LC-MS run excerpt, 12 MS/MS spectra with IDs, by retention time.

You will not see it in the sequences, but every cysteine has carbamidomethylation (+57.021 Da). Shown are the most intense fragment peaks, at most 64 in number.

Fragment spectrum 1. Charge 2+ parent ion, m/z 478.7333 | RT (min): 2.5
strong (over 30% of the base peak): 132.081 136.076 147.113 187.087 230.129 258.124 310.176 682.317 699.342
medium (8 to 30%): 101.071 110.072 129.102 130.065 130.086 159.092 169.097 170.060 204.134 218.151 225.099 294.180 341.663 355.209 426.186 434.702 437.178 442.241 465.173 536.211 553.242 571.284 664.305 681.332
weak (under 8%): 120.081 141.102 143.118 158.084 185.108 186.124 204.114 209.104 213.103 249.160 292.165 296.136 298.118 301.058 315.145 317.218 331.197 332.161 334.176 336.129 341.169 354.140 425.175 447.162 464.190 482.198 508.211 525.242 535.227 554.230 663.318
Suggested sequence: AWQESHAK, probability 0.99
Elemental formula: C42H61N13O13
Mass error: +0.9 ppm
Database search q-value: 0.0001
Annotated peaks:
230.129 a2
682.317 y6-17
699.342 y6
258.124 b2
147.113 y1
159.092 imm W
129.102 y1-18
571.284 y5
442.241 y4
681.332 y6-18
101.071 imm Q
355.209 y3
434.702 y7-17(2+)
341.663 y6-17(2+)
218.151 y2
130.086 y1-17
110.072 imm H
225.099 int(SH)
341.169 y6-18(2+)
209.104 int(HA)
354.140 int(ESH)
425.175 int(ESHA)
296.136 int(SHA)
336.129 int(ESH-18)
315.145 int(WQ)
482.198 int(QESH)

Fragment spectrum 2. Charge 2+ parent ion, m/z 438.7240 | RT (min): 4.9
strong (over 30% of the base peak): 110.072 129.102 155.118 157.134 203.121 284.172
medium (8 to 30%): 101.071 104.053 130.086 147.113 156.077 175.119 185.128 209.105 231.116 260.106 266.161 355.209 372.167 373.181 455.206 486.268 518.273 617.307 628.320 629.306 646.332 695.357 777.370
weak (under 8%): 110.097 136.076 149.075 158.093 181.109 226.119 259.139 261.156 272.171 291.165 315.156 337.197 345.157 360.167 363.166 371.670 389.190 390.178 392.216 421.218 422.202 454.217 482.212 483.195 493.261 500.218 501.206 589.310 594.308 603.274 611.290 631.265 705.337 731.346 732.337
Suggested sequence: VMQYAHK, probability 0.99
Elemental formula: C39H61N11O10S
Mass error: +1.2 ppm
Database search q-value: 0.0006
Annotated peaks:
203.121 a2
110.072 imm H
284.172 y2
129.102 y1-18
629.306 y5-17
104.053 imm M
777.370 y6
518.273 y4
646.332 y5
266.161 y2-18
101.071 imm Q
147.113 y1
130.086 y1-17
355.209 y3
209.105 int(AH)
231.116 b2
372.167 int(YAH)
260.106 int(MQ)
315.156 y5-17(2+)
363.166 int(QYA)
389.190 y6(2+)
136.076 imm Y
181.109 int(AH-28)
337.197 y3-18

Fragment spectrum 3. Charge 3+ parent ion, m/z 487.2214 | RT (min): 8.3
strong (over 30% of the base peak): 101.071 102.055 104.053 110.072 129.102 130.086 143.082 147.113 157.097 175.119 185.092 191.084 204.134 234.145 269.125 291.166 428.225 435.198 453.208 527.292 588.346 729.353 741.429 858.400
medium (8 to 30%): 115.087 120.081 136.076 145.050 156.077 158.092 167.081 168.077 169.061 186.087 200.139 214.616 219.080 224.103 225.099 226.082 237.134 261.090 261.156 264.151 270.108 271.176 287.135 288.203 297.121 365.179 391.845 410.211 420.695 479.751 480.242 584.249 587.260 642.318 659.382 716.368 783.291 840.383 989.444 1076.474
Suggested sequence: QGTPSMESDVHSGK, probability 0.99
Elemental formula: C58H94N18O24S
Mass error: +1.0 ppm
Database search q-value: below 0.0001
Annotated peaks:
104.053 imm M
129.102 y1-18
110.072 imm H
102.055 imm E
729.353 y7
291.166 y3
428.225 y4
147.113 y1
185.092 int(PS)
157.097 int(PS-28)
453.208 b5-18
204.134 y2
858.400 y8
269.125 b3-18
101.071 a1
527.292 y5
130.086 y1-17
191.084 int(SM-28)
270.108 b3-17
167.081 int(PS-18)
584.249 b6-18
420.695 y8-18(2+)
214.616 y4(2+)
168.077 b2-18
169.061 b2-17
186.087 b2
391.845 y11(3+)
642.318 y6
225.099 int(HS)
264.151 y5(2+)
1076.474 y10
587.260 y11(2+)
410.211 y4-18
287.135 b3
989.444 y9
158.092 a2
840.383 y8-18
219.080 int(SM)
365.179 y7(2+)
237.134 int(VH)
261.090 int(ME)

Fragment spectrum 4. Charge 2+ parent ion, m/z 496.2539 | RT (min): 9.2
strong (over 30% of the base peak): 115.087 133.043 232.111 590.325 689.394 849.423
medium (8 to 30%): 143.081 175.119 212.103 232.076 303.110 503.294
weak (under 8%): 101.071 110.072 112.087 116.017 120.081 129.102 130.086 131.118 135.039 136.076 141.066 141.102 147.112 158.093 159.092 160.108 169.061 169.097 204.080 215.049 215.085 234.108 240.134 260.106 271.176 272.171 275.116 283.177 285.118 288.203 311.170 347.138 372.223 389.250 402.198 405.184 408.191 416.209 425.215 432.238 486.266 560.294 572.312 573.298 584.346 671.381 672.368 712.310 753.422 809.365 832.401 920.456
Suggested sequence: AACVSNTIR, probability 0.99
Elemental formula: C39H70N14O14S
Mass error: +1.6 ppm
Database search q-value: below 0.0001
Annotated peaks:
590.325 y5
133.043 imm C(cam)
689.394 y6
232.111 int(CV-28)
115.087 a2
849.423 y7
303.110 b3
175.119 y1
143.081 b2
503.294 y4
232.076 int(AC)
260.106 int(CV)
573.298 y5-17
389.250 y3
288.203 y2
425.215 y7(2+)
416.209 y7-18(2+)
275.116 a3
158.093 y1-17
204.080 int(AC-28)
672.368 y6-17
271.176 y2-17
572.312 y5-18
832.401 y7-17
671.381 y6-18
920.456 y8
347.138 int(CVS)
112.087 imm R-17
486.266 y4-17
402.198 int(VSNT)
372.223 y3-17

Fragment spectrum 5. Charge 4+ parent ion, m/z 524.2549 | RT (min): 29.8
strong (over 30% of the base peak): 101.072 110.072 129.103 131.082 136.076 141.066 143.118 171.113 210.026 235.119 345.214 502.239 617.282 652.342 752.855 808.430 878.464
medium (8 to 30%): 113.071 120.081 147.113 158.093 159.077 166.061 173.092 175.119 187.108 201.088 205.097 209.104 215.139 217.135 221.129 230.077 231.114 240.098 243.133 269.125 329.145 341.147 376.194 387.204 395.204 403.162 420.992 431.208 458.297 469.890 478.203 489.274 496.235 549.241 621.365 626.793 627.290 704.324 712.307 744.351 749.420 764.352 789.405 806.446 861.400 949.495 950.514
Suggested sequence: GTQFGVPHQDHTHYINSR, probability 0.90
Elemental formula: C91H132N30O28
Mass error: +3.7 ppm
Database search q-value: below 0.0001
Annotated peaks:
136.076 imm Y
101.072 imm Q
502.239 y12(3+)
110.072 imm H
652.342 y5
752.855 y12(2+)
141.066 b2-18
131.082 a2
120.081 imm F
175.119 y1
159.077 b2
395.204 y6(2+)
489.274 y4
627.290 y10-17(2+)
704.324 y11(2+)
469.890 y11(3+)
789.405 y6
269.125 b3-18
376.194 y3
626.793 y10-18(2+)
158.093 y1-17
478.203 int(PHQD)
744.351 y12-17(2+)
Likely co-fragmented peptide: VAEQYLPTK/2 at m/z 524.79, with y1 147.113, b2 171.113, y3 345.214, y4 458.297, y5 621.365, y6 749.420, y7 878.464, y8 949.495

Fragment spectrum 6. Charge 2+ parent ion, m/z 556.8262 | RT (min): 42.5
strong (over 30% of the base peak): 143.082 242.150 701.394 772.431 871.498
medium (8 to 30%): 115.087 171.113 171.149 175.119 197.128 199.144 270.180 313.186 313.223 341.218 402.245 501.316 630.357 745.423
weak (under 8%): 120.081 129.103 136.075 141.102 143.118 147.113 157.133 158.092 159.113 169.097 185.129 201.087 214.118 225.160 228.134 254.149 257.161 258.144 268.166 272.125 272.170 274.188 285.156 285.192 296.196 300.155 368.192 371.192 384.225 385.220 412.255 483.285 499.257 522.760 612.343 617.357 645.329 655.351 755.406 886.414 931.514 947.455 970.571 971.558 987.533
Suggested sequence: AAVVAAEVQVR, probability 0.99
Elemental formula: C48H85N15O15
Mass error: +2.6 ppm
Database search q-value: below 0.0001
Annotated peaks:
772.431 y7
242.150 b3
701.394 y6
871.498 y8
143.082 b2
630.357 y5
175.119 y1
501.316 y4
171.149 int(VV-28)
115.087 a2
341.218 b4
199.144 int(VV)
171.113 int(AV)
313.223 a4
402.245 y3
270.180 int(AVV)
143.118 int(AV-28)
970.571 y9
274.188 y2
385.220 y3-17
371.192 int(VAAE)
201.087 int(AE)
228.134 int(VQ)
272.125 int(AAE)
412.255 b5
257.161 y2-17
755.406 y7-17
158.092 y1-17
300.155 int(AEV)

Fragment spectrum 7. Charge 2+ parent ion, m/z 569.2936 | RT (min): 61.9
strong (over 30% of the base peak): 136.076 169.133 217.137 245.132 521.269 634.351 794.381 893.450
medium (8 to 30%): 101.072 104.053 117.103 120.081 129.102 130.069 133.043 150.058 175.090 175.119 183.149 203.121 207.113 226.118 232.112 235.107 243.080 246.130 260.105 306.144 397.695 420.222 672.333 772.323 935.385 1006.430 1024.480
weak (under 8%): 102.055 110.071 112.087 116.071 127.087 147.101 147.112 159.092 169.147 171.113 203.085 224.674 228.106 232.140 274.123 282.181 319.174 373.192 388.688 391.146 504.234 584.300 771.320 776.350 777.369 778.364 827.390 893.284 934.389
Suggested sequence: LMVCITTSGR, probability 0.99
Elemental formula: C46H84N14O15S2
Mass error: +3.9 ppm
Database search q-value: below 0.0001
Annotated peaks:
217.137 a2
245.132 b2
893.450 y8
794.381 y7
521.269 y5
634.351 y6
260.105 int(VC)
104.053 imm M
175.119 y1
133.043 imm C(cam)
420.222 y4
1024.480 y9
397.695 y7(2+)
232.112 int(VC-28)
274.123 int(CI)
391.146 int(MVC)
388.688 y7-18(2+)
319.174 y3
504.234 b4
373.192 int(VCI)
232.140 y2
112.087 imm R-17

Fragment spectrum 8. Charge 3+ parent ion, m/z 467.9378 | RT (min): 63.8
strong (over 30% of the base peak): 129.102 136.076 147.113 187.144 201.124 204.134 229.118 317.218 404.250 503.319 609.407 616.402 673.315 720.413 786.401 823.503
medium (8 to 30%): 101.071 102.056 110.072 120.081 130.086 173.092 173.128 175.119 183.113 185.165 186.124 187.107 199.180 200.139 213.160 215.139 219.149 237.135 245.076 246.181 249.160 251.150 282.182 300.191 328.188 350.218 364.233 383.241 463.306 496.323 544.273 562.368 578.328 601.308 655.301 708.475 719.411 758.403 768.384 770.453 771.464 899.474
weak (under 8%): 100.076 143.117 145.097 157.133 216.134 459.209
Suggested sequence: KAQTDELIVSIGK, probability 0.99
Elemental formula: C61H108N16O21
Mass error: +2.9 ppm
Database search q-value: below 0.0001
Annotated peaks:
204.134 y2
503.319 y5
404.250 y4
129.102 y1-18
673.315 b6
786.401 b7
616.402 y6
317.218 y3
201.124 int(SI)
147.113 y1
185.165 int(IV-28)
186.124 y2-18
183.113 b2-17
544.273 b5
187.107 y2-17
173.128 int(SI-28)
213.160 int(IV)
102.056 imm E
300.191 y3-17
101.071 imm Q
130.086 y1-17
899.474 b8
768.384 b7-18
758.403 a7
245.076 int(DE)
200.139 b2
655.301 b6-18
459.209 int(TDEL)
Likely co-fragmented peptide: LDVLLHVK/2 at m/z 468.80, with b2 229.118, y2 246.181, b3 328.188, y3 383.241, y4 496.323, y5 609.407, y6 708.475, y7 823.503

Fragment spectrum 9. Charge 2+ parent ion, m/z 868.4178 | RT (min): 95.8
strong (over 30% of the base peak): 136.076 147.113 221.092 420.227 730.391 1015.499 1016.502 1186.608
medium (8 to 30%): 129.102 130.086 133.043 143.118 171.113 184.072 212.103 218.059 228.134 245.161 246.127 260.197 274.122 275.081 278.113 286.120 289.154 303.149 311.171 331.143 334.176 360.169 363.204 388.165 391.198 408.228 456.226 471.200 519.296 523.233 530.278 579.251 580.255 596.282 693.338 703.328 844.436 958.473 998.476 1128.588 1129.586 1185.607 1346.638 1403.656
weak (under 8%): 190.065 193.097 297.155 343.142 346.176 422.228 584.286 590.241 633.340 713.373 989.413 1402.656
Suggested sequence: YGLGCGIGNNPNVCLK, probability 0.99
Elemental formula: C73H118N22O23S2
Mass error: +1.7 ppm
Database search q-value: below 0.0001
Annotated peaks:
420.227 y3
730.391 y6
1016.502 y9 iso1
1015.499 y9
221.092 b2
136.076 imm Y
147.113 y1
218.059 int(GC)
275.081 int(GCG)
519.296 y4
260.197 y2
1185.607 y11
133.043 imm C(cam)
388.165 int(GLGC)
844.436 y7
212.103 int(NP)
311.171 int(PNV)
129.102 y1-18
391.198 b4
130.086 y1-17
334.176 b3
246.127 int(CL-28)
331.143 int(LGC)
171.113 int(GL)
958.473 y8
143.118 int(GL-28)
471.200 int(PNVC)
703.328 b7-18
1128.588 y10
998.476 y9-17
274.122 int(CL)
363.204 a4
228.134 int(GLG)
633.340 y5
989.413 b10-17
590.241 b6-18
1402.656 y13
190.065 int(GC-28)
584.286 int(PNVCL)
193.097 a2

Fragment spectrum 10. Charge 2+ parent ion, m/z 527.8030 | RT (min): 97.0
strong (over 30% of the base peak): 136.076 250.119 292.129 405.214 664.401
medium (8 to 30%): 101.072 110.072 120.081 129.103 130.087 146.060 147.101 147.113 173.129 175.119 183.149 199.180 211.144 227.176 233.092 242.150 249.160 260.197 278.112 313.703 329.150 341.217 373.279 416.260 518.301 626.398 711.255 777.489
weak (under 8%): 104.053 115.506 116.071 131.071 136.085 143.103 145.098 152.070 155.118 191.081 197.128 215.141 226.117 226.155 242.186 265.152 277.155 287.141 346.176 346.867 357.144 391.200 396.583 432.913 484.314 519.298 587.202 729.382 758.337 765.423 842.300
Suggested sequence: NYIYQLIK, probability 0.98
Elemental formula: C51H79N11O13
Mass error: +5.3 ppm
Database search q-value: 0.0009
Annotated peaks:
250.119 a2
136.076 imm Y
405.214 int(IYQ)
664.401 y5
147.113 y1
278.112 b2
518.301 int(IYQL)
777.489 y6
260.197 y2
129.103 y1-18
130.087 y1-17
373.279 y3
101.072 imm Q
391.200 b3
484.314 y4-17
242.186 y2-18

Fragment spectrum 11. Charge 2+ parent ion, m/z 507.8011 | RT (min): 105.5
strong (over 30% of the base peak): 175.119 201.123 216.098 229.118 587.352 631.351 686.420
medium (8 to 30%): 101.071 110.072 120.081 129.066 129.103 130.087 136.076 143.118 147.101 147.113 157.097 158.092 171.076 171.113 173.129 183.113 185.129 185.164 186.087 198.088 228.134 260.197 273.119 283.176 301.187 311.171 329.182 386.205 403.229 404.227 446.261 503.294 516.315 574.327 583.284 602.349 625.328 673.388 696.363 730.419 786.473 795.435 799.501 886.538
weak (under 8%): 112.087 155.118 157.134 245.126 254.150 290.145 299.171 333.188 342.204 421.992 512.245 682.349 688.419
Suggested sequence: GASLVALIDR, probability 0.99
Elemental formula: C44H79N13O14
Mass error: +0.7 ppm
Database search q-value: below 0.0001
Annotated peaks:
587.352 y5
201.123 int(SL)
686.420 y6
175.119 y1
229.118 int(ID)
216.098 b3
516.315 y4
311.171 b4-18
198.088 b3-18
173.129 int(SL-28)
129.066 b2
403.229 y3
329.182 b4
101.071 a2
886.538 y8
799.501 y7
301.187 a4
158.092 y1-17
273.119 y2-17
386.205 y3-17
183.113 int(SL-18)
185.129 int(AL)
171.113 int(VA)
143.118 int(VA-28)
290.145 y2
342.204 int(LID)
157.134 int(AL-28)
112.087 imm R-17

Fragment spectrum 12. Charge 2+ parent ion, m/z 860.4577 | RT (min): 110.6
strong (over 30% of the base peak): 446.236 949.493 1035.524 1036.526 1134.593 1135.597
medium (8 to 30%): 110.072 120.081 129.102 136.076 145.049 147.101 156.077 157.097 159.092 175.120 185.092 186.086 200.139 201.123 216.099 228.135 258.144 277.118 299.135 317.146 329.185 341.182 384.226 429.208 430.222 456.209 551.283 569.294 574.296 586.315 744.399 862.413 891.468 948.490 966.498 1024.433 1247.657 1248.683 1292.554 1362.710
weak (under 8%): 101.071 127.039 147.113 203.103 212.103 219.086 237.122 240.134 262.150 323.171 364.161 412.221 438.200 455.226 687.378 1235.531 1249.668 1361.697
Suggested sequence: GVTTNLVSGFGLQPSSR, probability 0.99
Elemental formula: C74H122N22O25
Mass error: +3.3 ppm
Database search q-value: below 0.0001
Annotated peaks:
446.236 y4
1035.524 y10
1134.593 y11
949.493 y9 iso1
744.399 y7
948.490 y9
299.135 int(TTN-18)
175.120 y1
185.092 int(PS)
129.102 a2
120.081 imm F
157.097 b2
258.144 b3
228.135 int(NL)
429.208 y4-17
574.296 y5
891.468 y8
216.099 int(TN)
569.294 b6-17
456.209 b5-17
341.182 b4-18
586.315 b6
317.146 int(TTN)
201.123 int(VT)
200.139 int(NL-28)
203.103 int(TT)
240.134 b3-18
455.226 b5-18
687.378 y6
262.150 y2
101.071 imm Q

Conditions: Sample species: Chlamydomonas reinhardtii. Experimental condition: strain: 21gr (CC-1690, mt+); genotype: wild type; material: cilia. The proteins had been digested by trypsin. Mass spectrometer: Q Exactive HF. Fragmentation method: HCD.